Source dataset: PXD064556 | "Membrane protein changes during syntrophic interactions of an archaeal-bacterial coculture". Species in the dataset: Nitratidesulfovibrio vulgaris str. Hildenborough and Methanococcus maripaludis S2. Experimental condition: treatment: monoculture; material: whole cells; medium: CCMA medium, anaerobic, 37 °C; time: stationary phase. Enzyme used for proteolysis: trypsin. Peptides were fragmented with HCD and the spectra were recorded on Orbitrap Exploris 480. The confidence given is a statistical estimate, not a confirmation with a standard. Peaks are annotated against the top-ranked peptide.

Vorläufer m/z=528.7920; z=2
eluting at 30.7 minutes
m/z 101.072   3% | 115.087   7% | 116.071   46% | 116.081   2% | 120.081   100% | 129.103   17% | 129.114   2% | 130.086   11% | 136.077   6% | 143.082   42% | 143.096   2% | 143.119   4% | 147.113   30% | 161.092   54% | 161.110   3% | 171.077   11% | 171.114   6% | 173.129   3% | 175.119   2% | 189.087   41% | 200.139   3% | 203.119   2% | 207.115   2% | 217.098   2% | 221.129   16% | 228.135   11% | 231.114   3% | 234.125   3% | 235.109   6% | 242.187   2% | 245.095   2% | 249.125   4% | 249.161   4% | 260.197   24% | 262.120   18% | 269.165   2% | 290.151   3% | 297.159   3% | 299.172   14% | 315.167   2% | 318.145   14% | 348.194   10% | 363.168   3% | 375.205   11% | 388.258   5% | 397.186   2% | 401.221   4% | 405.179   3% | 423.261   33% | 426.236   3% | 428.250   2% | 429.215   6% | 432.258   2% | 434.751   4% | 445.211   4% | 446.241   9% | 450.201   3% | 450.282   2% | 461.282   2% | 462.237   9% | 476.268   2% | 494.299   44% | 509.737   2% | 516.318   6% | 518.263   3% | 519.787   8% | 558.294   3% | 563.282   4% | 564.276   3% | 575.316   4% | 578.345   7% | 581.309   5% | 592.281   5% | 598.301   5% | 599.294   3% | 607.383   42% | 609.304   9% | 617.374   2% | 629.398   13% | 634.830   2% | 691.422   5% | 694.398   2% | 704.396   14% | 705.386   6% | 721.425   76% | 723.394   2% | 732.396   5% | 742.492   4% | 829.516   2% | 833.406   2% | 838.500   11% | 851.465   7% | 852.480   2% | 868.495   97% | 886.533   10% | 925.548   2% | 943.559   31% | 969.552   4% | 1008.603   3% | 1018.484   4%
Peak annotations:
147.11,y1 +K
260.20,y2 +L
423.26,y3 +Y
494.30,y4 +A
607.38,y5 +L
721.43,y6 +N
868.50,y7 +F
434.75,y7^2
969.55,y8 +T
189.09,b2 +ST
450.20,b4 +FN
563.28,b5 +L
129.10,y1-H2O
130.09,y1-NH3
242.19,y2-H2O
704.40,y6-NH3
851.47,y7-NH3
426.24,y7-NH3^2
476.27,y8-H2O^2
171.08,b2-H2O
318.15,b3-H2O
161.09,a2
519.79,parent-H2O^2
200.14,NL-CO internal
207.12,AY-CO internal
221.13,TF-CO internal
228.14,NL internal
231.11,TF-H2O internal
234.13,FN-CO internal
235.11,AY internal
249.13,TF internal
262.12,FN internal
299.17,NLA internal
348.19,LAY internal
363.17,TFN internal
375.21,FNL internal
446.24,FNLA internal
462.24,NLAY internal
120.08,immonium F
136.08,immonium Y
Possible identities: {"STFNLAYLK": "firm"}
Modified residues: none
Formula: C50H77N11O14
Precursor error: +4.1 ppm
Neutral mass: 1055.569 Da